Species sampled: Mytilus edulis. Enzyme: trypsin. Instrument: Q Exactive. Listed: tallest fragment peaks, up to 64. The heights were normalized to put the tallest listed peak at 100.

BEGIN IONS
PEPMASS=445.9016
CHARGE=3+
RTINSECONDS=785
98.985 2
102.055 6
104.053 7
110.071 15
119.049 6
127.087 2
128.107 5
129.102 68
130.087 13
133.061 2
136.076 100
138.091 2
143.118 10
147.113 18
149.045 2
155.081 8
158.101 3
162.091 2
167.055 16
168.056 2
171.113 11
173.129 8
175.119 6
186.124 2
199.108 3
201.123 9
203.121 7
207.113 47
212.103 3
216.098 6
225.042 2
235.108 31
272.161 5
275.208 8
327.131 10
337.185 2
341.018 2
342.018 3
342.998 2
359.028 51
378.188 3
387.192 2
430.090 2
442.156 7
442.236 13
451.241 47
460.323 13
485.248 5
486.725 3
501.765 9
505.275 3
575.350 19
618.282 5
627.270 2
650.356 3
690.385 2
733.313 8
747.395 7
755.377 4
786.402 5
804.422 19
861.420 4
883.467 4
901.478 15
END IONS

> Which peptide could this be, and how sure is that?
* YAVTPGGDDGKKK: 99%

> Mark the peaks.
m/z 147.113: y1 +K
m/z 275.208: y2 +K
m/z 460.323: y4 +GK
m/z 575.350: y5 +D
m/z 690.385: y6 +D
m/z 747.395: y7 +G
m/z 804.422: y8 +G
m/z 901.478: y9 +P
m/z 451.241: y9^2
m/z 501.765: y10^2 +T
m/z 235.108: b2 +YA
m/z 129.102: y1-18
m/z 130.087: y1-17
m/z 337.185: y6-17^2
m/z 786.402: y8-18
m/z 883.467: y9-18
m/z 442.236: y9-18^2
m/z 207.113: a2
m/z 127.087: internal-PG-28
m/z 143.118: internal-AV-28
m/z 155.081: internal-PG
m/z 171.113: internal-AV
m/z 173.129: internal-VT-28
m/z 186.124: internal-GK
m/z 199.108: internal-TP
m/z 201.123: internal-VT
m/z 212.103: internal-PGG
m/z 272.161: internal-AVT
m/z 327.131: internal-PGGD
m/z 442.156: internal-PGGDD
m/z 136.076: immonium Y

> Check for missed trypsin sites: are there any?
2 in total, after K11 and K12.

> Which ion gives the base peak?
The ion immonium Y gives the peak at m/z 136.076; it corresponds to the immonium ion of tyrosine.

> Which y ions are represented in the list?
y1, y2, y4, y5, y6, y7, y8, y9 and y10.

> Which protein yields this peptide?
Sodium/potassium-transporting ATPase subunit alpha (MEDL_63208, A0A8S3V086), residues 20 to 32; the same sequence is also encoded elsewhere (other genes: 1).